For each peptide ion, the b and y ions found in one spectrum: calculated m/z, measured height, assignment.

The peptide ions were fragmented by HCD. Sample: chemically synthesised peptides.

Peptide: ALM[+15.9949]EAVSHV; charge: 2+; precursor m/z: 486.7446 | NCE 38
<peaks>
mz=118.086; rel=8; annotation=y1+
mz=185.128; rel=50; annotation=b2+
mz=255.145; rel=97; annotation=y2+
mz=332.164; rel=11; annotation=b3+
mz=342.177; rel=100; annotation=y3+
mz=394.684; rel=5; annotation=y7++
mz=441.246; rel=28; annotation=y4+
mz=451.226; rel=3; annotation=y8++
mz=461.206; rel=4; annotation=b4+
mz=512.283; rel=37; annotation=y5+
mz=641.325; rel=36; annotation=y6+
mz=788.361; rel=26; annotation=y7+
</peaks>

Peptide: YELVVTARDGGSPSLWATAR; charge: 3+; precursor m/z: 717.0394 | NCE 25
<peaks>
mz=175.119; rel=3; annotation=y1+
mz=293.113; rel=16; annotation=b2+
mz=406.197; rel=8; annotation=b3+
mz=418.241; rel=2; annotation=y4+
mz=451.248; rel=5; annotation=y8++
mz=505.266; rel=4; annotation=b4+
mz=581.299; rel=1; annotation=b11++
mz=604.320; rel=4; annotation=y5+
mz=604.334; rel=4; annotation=b5+
mz=673.341; rel=1; annotation=b13++
mz=687.350; rel=2; annotation=y13++
mz=716.857; rel=100; annotation=b14++
mz=722.868; rel=3; annotation=y14++
mz=773.392; rel=14; annotation=y15++
mz=773.399; rel=14; annotation=b15++
mz=822.926; rel=29; annotation=y16++
mz=866.439; rel=2; annotation=b16++
mz=872.460; rel=19; annotation=y17++
mz=929.003; rel=22; annotation=y18++
mz=952.481; rel=2; annotation=b18++
mz=993.524; rel=3; annotation=y19++
mz=1248.622; rel=2; annotation=b12+
</peaks>

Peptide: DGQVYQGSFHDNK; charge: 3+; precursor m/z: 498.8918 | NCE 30
<peaks>
mz=147.113; rel=21; annotation=y1+
mz=173.056; rel=31; annotation=b2+
mz=257.124; rel=2; annotation=y4++
mz=261.156; rel=43; annotation=y2+
mz=301.114; rel=62; annotation=b3+
mz=330.659; rel=2; annotation=y5++
mz=374.175; rel=5; annotation=y6++
mz=376.183; rel=13; annotation=y3+
mz=400.183; rel=11; annotation=b4+
mz=402.685; rel=23; annotation=y7++
mz=466.715; rel=22; annotation=y8++
mz=513.242; rel=21; annotation=y4+
mz=548.246; rel=82; annotation=y9++
mz=563.246; rel=6; annotation=b5+
mz=597.781; rel=37; annotation=y10++
mz=660.310; rel=12; annotation=y5+
mz=690.321; rel=19; annotation=y12++
mz=747.342; rel=12; annotation=y6+
mz=804.363; rel=100; annotation=y7+
mz=932.422; rel=18; annotation=y8+
mz=1095.485; rel=11; annotation=y9+
mz=1119.485; rel=1; annotation=b10+
</peaks>

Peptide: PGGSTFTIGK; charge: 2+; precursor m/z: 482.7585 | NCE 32
<peaks>
mz=147.113; rel=18; annotation=y1+
mz=155.081; rel=24; annotation=b2+
mz=204.134; rel=59; annotation=y2+
mz=212.103; rel=12; annotation=b3+
mz=299.135; rel=9; annotation=b4+
mz=317.218; rel=24; annotation=y3+
mz=400.183; rel=4; annotation=b5+
mz=418.266; rel=19; annotation=y4+
mz=547.251; rel=6; annotation=b6+
mz=565.334; rel=9; annotation=y5+
mz=648.299; rel=8; annotation=b7+
mz=666.382; rel=8; annotation=y6+
mz=753.414; rel=8; annotation=y7+
mz=761.383; rel=2; annotation=b8+
mz=810.436; rel=26; annotation=y8+
mz=867.457; rel=100; annotation=y9+
</peaks>

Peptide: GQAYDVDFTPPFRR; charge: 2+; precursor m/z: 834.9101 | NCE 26
<peaks>
mz=175.119; rel=15; annotation=y1+
mz=186.087; rel=8; annotation=b2+
mz=257.124; rel=11; annotation=b3+
mz=331.220; rel=1; annotation=y2+
mz=420.188; rel=3; annotation=b4+
mz=460.759; rel=45; annotation=y7++
mz=518.272; rel=4; annotation=y8++
mz=535.215; rel=4; annotation=b5+
mz=567.806; rel=100; annotation=y9++
mz=575.341; rel=2; annotation=y4+
mz=625.320; rel=4; annotation=y10++
mz=634.283; rel=5; annotation=b6+
mz=672.394; rel=14; annotation=y5+
mz=706.852; rel=4; annotation=y11++
mz=742.370; rel=9; annotation=y12++
mz=749.310; rel=16; annotation=b7+
mz=773.442; rel=3; annotation=y6+
mz=806.399; rel=2; annotation=y13++
mz=896.378; rel=2; annotation=b8+
mz=920.510; rel=33; annotation=y7+
mz=997.426; rel=4; annotation=b9+
mz=1035.537; rel=3; annotation=y8+
mz=1494.701; rel=6; annotation=b13+
</peaks>

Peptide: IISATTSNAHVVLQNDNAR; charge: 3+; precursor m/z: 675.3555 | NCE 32
<peaks>
mz=175.119; rel=4; annotation=y1+
mz=227.175; rel=31; annotation=b2+
mz=314.207; rel=6; annotation=b3+
mz=360.199; rel=14; annotation=y3+
mz=475.226; rel=4; annotation=y4+
mz=583.307; rel=9; annotation=y10++
mz=589.269; rel=11; annotation=y5+
mz=618.826; rel=5; annotation=y11++
mz=675.847; rel=16; annotation=y12++
mz=717.327; rel=16; annotation=y6+
mz=719.363; rel=11; annotation=y13++
mz=769.887; rel=13; annotation=y14++
mz=820.411; rel=20; annotation=y15++
mz=830.411; rel=28; annotation=y7+
mz=855.930; rel=12; annotation=y16++
mz=899.446; rel=100; annotation=y17++
mz=929.480; rel=43; annotation=y8+
mz=955.988; rel=10; annotation=y18++
mz=1028.548; rel=23; annotation=y9+
mz=1165.607; rel=19; annotation=y10+
mz=1236.644; rel=6; annotation=y11+
mz=1350.687; rel=5; annotation=y12+
mz=1437.719; rel=5; annotation=y13+
</peaks>

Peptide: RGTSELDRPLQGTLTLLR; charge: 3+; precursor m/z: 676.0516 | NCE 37
<peaks>
mz=158.092; rel=12; annotation=b3++
mz=175.119; rel=100; annotation=y1+
mz=288.203; rel=14; annotation=y2+
mz=401.287; rel=28; annotation=y3+
mz=402.210; rel=6; annotation=b4+
mz=458.236; rel=28; annotation=b8++
mz=502.335; rel=6; annotation=y4+
mz=531.252; rel=15; annotation=b5+
mz=615.419; rel=4; annotation=y5+
mz=627.333; rel=5; annotation=b11++
mz=634.396; rel=36; annotation=y11++
mz=644.336; rel=13; annotation=b6+
mz=655.844; rel=5; annotation=b12++
mz=691.909; rel=5; annotation=y12++
mz=706.368; rel=9; annotation=b13++
mz=748.451; rel=15; annotation=y13++
mz=759.363; rel=29; annotation=b7+
mz=773.488; rel=20; annotation=y7+
mz=813.434; rel=24; annotation=b15++
mz=856.489; rel=17; annotation=y15++
mz=869.976; rel=19; annotation=b16++
mz=901.547; rel=14; annotation=y8+
mz=926.518; rel=11; annotation=b17++
mz=935.523; rel=20; annotation=y17++
mz=1111.683; rel=23; annotation=y10+
</peaks>

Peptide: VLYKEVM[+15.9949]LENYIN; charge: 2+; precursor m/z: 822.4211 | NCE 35
<peaks>
mz=133.061; rel=81; annotation=y1+
mz=213.160; rel=100; annotation=b2+
mz=246.145; rel=51; annotation=y2+
mz=376.223; rel=15; annotation=b3+
mz=440.236; rel=30; annotation=b7++
mz=504.318; rel=9; annotation=b4+
mz=633.361; rel=57; annotation=b5+
mz=732.429; rel=47; annotation=b6+
mz=879.464; rel=62; annotation=b7+
mz=992.549; rel=20; annotation=b8+
mz=1121.591; rel=16; annotation=b9+
mz=1235.634; rel=33; annotation=b10+
</peaks>

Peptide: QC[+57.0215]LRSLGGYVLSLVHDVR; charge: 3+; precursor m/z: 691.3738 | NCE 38
<peaks>
mz=175.119; rel=36; annotation=y1+
mz=195.111; rel=2; annotation=y3++
mz=263.640; rel=14; annotation=y4++
mz=274.187; rel=100; annotation=y2+
mz=313.174; rel=3; annotation=y5++
mz=389.214; rel=11; annotation=y3+
mz=413.233; rel=3; annotation=y7++
mz=518.256; rel=7; annotation=b9++
mz=526.273; rel=28; annotation=y4+
mz=558.282; rel=2; annotation=b4+
mz=625.342; rel=30; annotation=y5+
mz=738.426; rel=21; annotation=y6+
mz=758.398; rel=2; annotation=b6+
mz=825.458; rel=47; annotation=y7+
mz=872.441; rel=29; annotation=b8+
mz=938.542; rel=27; annotation=y8+
mz=1035.504; rel=31; annotation=b9+
mz=1134.572; rel=10; annotation=b10+
</peaks>